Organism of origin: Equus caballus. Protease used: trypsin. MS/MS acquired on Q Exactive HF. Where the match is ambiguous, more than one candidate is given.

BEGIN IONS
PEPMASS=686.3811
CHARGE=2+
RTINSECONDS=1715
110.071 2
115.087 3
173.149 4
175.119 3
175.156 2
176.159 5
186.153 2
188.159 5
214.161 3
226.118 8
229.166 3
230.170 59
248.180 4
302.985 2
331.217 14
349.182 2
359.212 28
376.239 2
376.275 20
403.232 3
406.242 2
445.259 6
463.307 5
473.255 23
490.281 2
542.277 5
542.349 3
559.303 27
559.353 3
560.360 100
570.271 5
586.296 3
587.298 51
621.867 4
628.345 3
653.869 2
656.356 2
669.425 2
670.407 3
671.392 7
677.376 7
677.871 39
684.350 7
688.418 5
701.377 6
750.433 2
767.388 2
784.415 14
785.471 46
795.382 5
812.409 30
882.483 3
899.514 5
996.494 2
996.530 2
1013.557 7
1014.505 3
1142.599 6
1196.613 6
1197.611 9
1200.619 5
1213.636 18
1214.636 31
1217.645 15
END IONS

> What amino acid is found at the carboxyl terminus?
K, lysine.

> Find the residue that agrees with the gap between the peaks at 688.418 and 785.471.
A gap of 97.053 fits proline (P), residue mass 97.053.

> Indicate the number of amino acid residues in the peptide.
Residue count: 8.

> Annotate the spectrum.
376.275: y1 +K(tmt); 463.307: y2 +S; 560.360: y3 +P; 688.418: y4 +Q; 785.471: y5 +P; 899.514: y6 +N; 1013.557: y7 +N; 359.212: b1 +(tmt)-E; 473.255: b2 +N; 587.298: b3 +N; 684.350: b4 +P; 812.409: b5 +Q; 996.494: b7 +PS; 542.349: y3-H2O; 670.407: y4-H2O; 671.392: y4-NH3; 882.483: y6-NH3; 996.530: y7-NH3; 570.271: b3-NH3; 795.382: b5-NH3; 331.217: a1; 445.259: a2; 559.303: a3; 656.356: a4; 784.415: a5; 677.376: parent-H2O++; 677.871: parent-NH3++; 226.118: int(PQ); 230.170: tag ion

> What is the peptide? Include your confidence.
(tmt)-ENNPQPSK(tmt)
P(correct): 0.99
Not ruled out: -

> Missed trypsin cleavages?
None.

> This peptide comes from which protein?
Prenylcysteine oxidase 1 (PCYOX1, F6TMF6), residues 389 to 396.